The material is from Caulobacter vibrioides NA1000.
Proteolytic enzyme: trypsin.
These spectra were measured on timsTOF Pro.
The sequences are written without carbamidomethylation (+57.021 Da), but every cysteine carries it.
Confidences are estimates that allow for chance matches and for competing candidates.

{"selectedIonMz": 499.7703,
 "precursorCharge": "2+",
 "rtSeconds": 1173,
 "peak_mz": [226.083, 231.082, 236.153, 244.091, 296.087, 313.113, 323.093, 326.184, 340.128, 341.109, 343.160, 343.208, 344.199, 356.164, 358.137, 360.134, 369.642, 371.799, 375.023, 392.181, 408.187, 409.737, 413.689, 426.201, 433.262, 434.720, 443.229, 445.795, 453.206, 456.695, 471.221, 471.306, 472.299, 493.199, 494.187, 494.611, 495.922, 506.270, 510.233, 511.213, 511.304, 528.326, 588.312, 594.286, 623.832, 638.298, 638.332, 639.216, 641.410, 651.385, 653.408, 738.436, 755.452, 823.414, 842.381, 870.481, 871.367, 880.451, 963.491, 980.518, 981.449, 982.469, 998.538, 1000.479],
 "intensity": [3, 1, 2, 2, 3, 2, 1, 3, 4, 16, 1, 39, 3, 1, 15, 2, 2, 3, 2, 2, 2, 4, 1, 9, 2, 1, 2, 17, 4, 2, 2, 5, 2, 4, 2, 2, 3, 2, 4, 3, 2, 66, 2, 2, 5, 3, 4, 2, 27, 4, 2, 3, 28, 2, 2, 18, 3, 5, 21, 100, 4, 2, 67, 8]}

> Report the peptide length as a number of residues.
The peptide has 9 residues.

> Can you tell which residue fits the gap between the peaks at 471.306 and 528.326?
A gap of 57.020 fits glycine (G), residue mass 57.021.

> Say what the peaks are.
343.208 -> y3 | 471.306 -> y4 | 236.153 -> y4^2 | 528.326 -> y5 | 641.410 -> y6 | 755.452 -> y7 | 870.481 -> y8 | 244.091 -> b2 | 358.137 -> b3 | 471.221 -> b4 | 326.184 -> y3-NH3 | 511.304 -> y5-NH3 | 738.436 -> y7-NH3 | 226.083 -> b2-H2O | 340.128 -> b3-H2O | 341.109 -> b3-NH3 | 453.206 -> b4-H2O | 510.233 -> b5-H2O | 511.213 -> b5-NH3 | 638.332 -> b6-H2O | 443.229 -> a4 | 998.538 -> precursor | 343.160 -> internal DNL

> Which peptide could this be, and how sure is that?
QDNLGKPAR, 99%

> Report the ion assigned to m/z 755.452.
m/z 755.452 corresponds to y7, i.e. the last 7 residues (NLGKPAR), charge 1+.